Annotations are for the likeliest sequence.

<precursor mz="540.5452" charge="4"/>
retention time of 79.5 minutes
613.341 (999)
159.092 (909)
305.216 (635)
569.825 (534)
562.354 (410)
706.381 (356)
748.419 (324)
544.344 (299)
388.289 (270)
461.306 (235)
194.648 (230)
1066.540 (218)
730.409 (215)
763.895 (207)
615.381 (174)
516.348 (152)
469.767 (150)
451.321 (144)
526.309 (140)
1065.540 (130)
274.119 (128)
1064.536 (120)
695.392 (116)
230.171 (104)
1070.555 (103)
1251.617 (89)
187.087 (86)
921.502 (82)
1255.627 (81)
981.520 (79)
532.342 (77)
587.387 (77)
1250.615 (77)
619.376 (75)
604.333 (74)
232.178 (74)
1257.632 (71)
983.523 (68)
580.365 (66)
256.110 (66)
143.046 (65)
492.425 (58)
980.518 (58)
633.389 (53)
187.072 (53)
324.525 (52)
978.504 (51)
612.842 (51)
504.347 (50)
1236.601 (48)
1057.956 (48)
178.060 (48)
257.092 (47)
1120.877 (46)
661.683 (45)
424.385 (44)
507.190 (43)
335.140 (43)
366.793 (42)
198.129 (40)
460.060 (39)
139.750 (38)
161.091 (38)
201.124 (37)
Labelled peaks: {"y1+": 451.321, "y2+": 580.365, "y3+": 695.392, "y5++": 469.767, "y6++": 526.309, "y7++": 569.825, "y8++": 613.341, "y9++": 706.381, "y10++": 763.895, "b2+": 562.354, "b3+": 633.389, "b4+": 748.419, "y5-NH3+": 921.502, "y8-H2O++": 604.333, "b2-H2O+": 544.344, "b3-H2O+": 615.381, "b4-H2O+": 730.409, "internal AD": 187.072, "internal SL": 201.124, "internal WS-H2O": 256.110, "internal WS": 274.119, "internal K[+304.2071]A": 504.347, "internal K[+304.2071]AD": 619.376, "Imm-W": 159.092, "tag ion": 305.216}
Proposed peptide: EK[+304.2071]ADWSSLSRDEK[+304.2071]
P(correct): 0.99
Mods: a TMTpro tag on K2 and a TMTpro tag on K13 | Monoisotopic mass: 2158.1515 Da | Precursor mass error: +0.1 ppm | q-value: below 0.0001 | Taxon: Mus musculus | Neutral mass: 2158.152 Da | Order not shown by the fragments: E1-K2, S9-R10

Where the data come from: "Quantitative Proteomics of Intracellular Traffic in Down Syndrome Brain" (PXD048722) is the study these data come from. The sample originates from Mus musculus. The study asks whether chronic fluoxetine treatment in young adulthood changes the synaptic proteome of the cerebral cortex in the Ts65Dn Down syndrome mouse model compared with euploid littermates. Male trisomic and euploid mice received fluoxetine or water from 28 to 88 days of age (4 per group), and synaptic fractions were compared by multiplexed quantitative proteomics. Sample details: strain: Ts65Dn x B6C3F1 offspring; material: cerebral cortex synaptic fraction; extract: Triton-insoluble synaptic fraction. Peptides were generated by digestion with trypsin. The instrument in this experiment was Orbitrap Fusion.